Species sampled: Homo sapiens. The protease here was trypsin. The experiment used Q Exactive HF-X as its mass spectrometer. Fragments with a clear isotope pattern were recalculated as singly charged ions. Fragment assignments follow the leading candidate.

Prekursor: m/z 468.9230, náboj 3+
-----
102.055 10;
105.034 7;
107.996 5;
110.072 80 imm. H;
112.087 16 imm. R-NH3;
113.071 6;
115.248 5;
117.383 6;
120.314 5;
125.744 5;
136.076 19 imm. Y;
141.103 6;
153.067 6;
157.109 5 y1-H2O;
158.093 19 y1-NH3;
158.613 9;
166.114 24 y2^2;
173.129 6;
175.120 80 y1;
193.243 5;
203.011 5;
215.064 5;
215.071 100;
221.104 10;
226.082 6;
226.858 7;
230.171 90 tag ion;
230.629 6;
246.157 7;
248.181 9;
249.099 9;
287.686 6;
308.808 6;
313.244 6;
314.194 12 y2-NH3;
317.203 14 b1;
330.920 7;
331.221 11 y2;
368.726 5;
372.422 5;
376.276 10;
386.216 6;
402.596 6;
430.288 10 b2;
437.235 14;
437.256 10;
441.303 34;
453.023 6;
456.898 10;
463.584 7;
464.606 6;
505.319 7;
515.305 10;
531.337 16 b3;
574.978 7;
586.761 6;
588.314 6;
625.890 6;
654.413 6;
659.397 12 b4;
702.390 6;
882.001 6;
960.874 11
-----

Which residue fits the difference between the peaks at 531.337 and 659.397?
Observed difference: 128.060. Matching residue: glutamine (Q). Residue mass: 128.059.

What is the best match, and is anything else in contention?
1. [TMT6plex]-SLTQHYDRR: 98%

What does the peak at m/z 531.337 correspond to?
Ion b3 is the peak at m/z 531.337: the first 3 residues (SLT), charge 1+.

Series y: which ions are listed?
y1 and y2.

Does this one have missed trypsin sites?
1 found, after R8.

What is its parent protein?
Zinc finger protein 532 (ZNF532, Q9HCE3), residues 630 to 638.